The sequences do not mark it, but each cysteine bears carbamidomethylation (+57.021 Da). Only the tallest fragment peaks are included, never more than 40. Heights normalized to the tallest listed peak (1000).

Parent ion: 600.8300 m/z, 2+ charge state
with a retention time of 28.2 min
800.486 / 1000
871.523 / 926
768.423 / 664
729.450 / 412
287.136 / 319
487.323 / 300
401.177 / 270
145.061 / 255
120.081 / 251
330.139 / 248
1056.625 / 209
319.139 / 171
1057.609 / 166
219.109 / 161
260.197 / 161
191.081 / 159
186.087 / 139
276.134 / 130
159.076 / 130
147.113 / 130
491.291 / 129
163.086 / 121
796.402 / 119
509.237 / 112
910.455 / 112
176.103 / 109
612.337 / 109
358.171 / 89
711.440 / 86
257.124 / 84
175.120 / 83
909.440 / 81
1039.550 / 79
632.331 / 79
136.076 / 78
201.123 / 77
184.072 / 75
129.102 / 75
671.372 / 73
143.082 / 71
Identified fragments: y1-18 at 129.102, AA internal at 143.082, b1 at 145.061, y1 at 147.113, b2-18 at 184.072, GQ internal at 186.087, GQA internal at 257.124, y2 at 260.197, b3 at 330.139, b4 at 401.177, y5 at 487.323, y10-18^2+ at 491.291, y7-18 at 711.440, y7 at 729.450, y8 at 800.486, y9 at 871.523
Top candidate: (+43.01)-TGQAAELGGLLK 99%
Mods: carbamylation on the N-terminus | Molecular formula: C51H89N15O18 | Calculated monoisotopic mass: 1199.6510 Da | Mass error: -4.6 ppm | Matched intensity: 54% | Bond coverage: 7 of 11 | Source protein: 26S proteasome non-ATPase regulatory subunit 11 (PSMD11, O00231) | Residues: 60-71 | Observed mass: 1199.645 Da | Stretches of unproven order: G2-Q3, E6-L7, G8-L10

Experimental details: Sample source (organism): Homo sapiens. Sample details: run type: fraction series; strain: HEK293; material: cells; fraction: 04. Digested with trypsin. Fragmentation by HCD.